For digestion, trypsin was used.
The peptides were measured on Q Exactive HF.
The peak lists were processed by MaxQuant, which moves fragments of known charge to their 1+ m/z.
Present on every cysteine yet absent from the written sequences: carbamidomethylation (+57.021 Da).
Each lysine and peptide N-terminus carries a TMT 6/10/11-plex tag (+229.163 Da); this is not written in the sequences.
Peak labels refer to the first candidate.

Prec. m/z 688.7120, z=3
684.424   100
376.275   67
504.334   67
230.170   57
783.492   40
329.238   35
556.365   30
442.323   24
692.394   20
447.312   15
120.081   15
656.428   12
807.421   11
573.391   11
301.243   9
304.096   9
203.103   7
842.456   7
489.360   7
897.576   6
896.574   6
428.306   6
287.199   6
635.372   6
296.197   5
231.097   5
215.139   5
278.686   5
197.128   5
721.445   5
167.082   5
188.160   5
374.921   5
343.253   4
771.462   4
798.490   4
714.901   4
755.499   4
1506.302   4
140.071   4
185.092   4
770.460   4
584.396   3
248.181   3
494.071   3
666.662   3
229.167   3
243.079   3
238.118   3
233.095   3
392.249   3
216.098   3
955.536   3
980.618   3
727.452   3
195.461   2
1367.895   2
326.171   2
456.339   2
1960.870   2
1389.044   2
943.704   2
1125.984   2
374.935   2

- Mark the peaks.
  197.128 int. LT-H2O
203.103 int. TE-CO
215.139 int. LT
230.170 whole tag
231.097 int. TE
301.243 a1
304.096 int. MDG
329.238 b1
376.275 y1
442.323 b2
447.312 y2
504.334 y3
556.365 b3
635.372 y4
656.428 a4
684.424 b4
692.394 y5
755.499 a5
783.492 b5
807.421 y6
896.574 b6
897.576 b6 13C

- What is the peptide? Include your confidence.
  1. VINQVLTEMDGMGAK (confidence 0.99)

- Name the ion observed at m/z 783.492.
  m/z: 783.492 | Ion: b5 | Description: the first 5 residues (VINQV), charge 1+

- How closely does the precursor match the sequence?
  We calculate m/z 688.7126, so the error is -0.9 ppm.

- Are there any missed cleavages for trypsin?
  Missed cleavages: none.

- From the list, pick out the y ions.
  y1, y2, y3, y4, y5 and y6.